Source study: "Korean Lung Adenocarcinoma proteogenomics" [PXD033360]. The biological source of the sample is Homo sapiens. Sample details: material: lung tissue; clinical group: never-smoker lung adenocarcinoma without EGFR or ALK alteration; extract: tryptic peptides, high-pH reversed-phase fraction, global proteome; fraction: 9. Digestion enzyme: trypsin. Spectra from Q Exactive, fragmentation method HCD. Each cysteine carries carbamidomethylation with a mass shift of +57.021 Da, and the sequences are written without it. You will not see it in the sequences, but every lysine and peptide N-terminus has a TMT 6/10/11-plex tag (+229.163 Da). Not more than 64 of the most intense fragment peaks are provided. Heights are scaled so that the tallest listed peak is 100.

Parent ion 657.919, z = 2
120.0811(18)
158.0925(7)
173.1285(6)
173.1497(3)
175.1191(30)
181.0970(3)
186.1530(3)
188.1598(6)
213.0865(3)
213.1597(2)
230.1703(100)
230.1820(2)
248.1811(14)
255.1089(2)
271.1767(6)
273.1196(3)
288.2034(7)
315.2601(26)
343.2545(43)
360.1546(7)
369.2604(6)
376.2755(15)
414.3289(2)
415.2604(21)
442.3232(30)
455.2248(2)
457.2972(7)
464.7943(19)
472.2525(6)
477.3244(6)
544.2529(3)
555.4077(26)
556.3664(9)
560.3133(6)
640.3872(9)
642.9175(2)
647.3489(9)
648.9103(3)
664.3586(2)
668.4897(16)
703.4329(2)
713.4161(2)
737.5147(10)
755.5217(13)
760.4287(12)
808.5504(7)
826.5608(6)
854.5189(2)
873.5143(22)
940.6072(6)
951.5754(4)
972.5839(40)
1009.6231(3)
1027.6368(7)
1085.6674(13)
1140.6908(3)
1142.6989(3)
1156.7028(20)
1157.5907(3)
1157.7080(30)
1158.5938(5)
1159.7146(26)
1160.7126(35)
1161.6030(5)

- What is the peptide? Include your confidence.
  1) IVLLSANSIR (confidence 0.99)

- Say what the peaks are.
  y1 (175.12) | y2 (288.20) | y5 (560.31) | y6 (647.35) | y7 (760.43) | y8 (873.51) | y9 (972.58) | b1 (343.25) | b2 (442.32) | b3 (555.41) | b4 (668.49) | b5 (755.52) | b6 (826.56) | b7 (940.61) | b8 (1027.64) | y1-NH3 (158.09) | y2-NH3 (271.18) | y4-NH3 (472.25) | b5-H2O (737.51) | b6-H2O (808.55) | b8-H2O (1009.62) | a1 (315.26) | a2 (414.33) | parent-H2O²⁺ (648.91) | internal VL (213.16) | internal SAN-H2O (255.11) | internal SAN (273.12) | internal SANS (360.15) | tag ion (230.17)

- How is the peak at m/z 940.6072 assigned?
  m/z 940.6072, ion b7, the first 7 residues (IVLLSAN), charge 1+.

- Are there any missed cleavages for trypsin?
  Missed sites: 0.